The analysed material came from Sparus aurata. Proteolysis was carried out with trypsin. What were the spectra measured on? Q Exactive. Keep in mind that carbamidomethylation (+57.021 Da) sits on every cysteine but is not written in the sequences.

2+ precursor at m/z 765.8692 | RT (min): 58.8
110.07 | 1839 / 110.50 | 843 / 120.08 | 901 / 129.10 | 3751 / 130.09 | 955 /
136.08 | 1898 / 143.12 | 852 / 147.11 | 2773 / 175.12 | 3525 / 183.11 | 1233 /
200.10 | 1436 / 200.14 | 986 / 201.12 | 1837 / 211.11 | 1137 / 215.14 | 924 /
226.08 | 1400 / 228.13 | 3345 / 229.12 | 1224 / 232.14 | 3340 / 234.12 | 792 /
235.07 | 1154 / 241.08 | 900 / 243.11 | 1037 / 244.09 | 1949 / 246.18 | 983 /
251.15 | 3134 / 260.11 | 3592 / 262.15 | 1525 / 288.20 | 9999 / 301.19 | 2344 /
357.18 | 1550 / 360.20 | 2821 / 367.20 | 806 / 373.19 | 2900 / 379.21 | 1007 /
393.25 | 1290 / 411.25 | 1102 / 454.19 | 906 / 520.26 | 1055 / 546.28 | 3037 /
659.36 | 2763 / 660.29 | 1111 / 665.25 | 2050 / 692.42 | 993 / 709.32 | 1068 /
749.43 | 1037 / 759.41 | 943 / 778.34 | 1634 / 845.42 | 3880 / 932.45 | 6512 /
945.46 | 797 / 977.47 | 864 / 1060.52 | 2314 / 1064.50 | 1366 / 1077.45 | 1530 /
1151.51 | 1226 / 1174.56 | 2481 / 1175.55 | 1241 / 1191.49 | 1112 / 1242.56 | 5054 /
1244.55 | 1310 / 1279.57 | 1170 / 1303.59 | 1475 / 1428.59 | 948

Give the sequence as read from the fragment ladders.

Converting the precursor at m/z 765.8692 (2+) to neutral mass gives 1529.724 Da.

Beginning at water plus a proton (19.018), read the y ions from the C-terminus:
y1 175.12: +156.10 = R
y2 232.14: +57.02 = G
y3 360.20: +128.06 = Q
y4 546.28: +186.08 = W
y5 659.36: +113.08 = L/I
y? 845.42: +186.06 = perhaps W, or A + D, or E + G (order unknown)
y? 932.45: +87.03 = S
y? 1060.52: +128.07 = Q
y? 1174.56: +114.04 = N
y? 1303.59: +129.03 = E
From the end of the y ladder to the whole peptide (MH+): 227.14 = perhaps A + R, or L/I + N, or Q + V (order unknown)

Reading from the N-terminal end, the b series starts at a proton (1.007):
b2 228.13: +227.12 = perhaps A + R, or L/I + N, or Q + V (order unknown)
b3 357.18: +129.05 = E

Together the steps give <gap 227.12>ENQS<gap 186.06>LWQGR, with each open stretch written as its mass. Any L could be I.

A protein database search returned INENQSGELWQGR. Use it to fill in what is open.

227.12: IN, 227.127 by calculation
186.06: GE, 186.064 by calculation
Peptide mass: 1529.722 Da (calculated).

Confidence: 0.99
Matched peaks: y(1) 175.12; a(2) 200.14; b(2)-NH3 211.11; b(2) 228.13; y(2) 232.14; b(3) 357.18; y(3) 360.20; b(4)-NH3 454.19; y(4) 546.28; y(5) 659.36; y(12)^2+ 709.32; y(7) 845.42; y(8) 932.45; y(9) 1060.52; y(10) 1174.56; y(11) 1303.59